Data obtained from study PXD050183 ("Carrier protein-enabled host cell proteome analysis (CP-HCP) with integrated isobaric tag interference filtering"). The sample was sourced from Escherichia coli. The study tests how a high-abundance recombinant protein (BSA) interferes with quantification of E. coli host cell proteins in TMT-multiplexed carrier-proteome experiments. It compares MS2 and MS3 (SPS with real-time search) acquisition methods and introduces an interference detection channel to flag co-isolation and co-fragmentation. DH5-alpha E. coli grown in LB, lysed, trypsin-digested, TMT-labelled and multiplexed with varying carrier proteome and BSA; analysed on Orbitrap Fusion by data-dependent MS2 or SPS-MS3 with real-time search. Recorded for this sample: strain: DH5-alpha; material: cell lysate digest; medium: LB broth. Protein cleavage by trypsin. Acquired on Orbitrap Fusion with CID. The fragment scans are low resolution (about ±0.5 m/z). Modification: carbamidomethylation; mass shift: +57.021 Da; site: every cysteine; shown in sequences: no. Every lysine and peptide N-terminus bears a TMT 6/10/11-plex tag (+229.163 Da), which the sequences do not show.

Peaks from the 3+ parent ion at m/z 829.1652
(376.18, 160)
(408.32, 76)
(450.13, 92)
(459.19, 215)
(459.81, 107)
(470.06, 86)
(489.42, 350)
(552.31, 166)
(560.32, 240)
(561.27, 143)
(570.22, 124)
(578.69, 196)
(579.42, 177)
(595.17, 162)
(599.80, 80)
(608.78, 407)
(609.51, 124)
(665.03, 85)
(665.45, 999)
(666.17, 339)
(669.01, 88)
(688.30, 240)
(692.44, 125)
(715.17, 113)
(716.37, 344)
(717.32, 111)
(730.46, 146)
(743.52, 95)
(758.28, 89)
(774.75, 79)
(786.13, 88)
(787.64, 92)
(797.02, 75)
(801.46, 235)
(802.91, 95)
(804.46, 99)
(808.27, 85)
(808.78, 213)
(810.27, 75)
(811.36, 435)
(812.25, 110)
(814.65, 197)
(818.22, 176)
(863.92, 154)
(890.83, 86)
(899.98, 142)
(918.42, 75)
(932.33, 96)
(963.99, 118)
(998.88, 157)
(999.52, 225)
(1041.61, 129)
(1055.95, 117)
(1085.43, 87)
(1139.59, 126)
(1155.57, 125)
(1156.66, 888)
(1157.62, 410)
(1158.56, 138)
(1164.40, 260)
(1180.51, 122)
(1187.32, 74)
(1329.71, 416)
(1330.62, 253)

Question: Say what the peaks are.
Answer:
376.18: y1 +K
489.42: y2 +L
560.32: y3 +A
688.30: y4 +Q
1156.66: y8
578.69: y8++
459.19: b4++
552.31: b6++ +VS
608.78: b7++ +L
1329.71: b8 +L
665.45: b8++
899.98: b12++
963.99: b13++ +Q
998.88: b14++ +A
1055.95: b15++ +L
1041.61: y7-H2O
599.80: b7-H2O++
1085.43: y15++ or b6-H2O
1157.62: y8 isotope
1330.62: b8 isotope

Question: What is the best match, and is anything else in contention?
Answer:
#1 SKQDVSLLPENQQALK - secure, 99%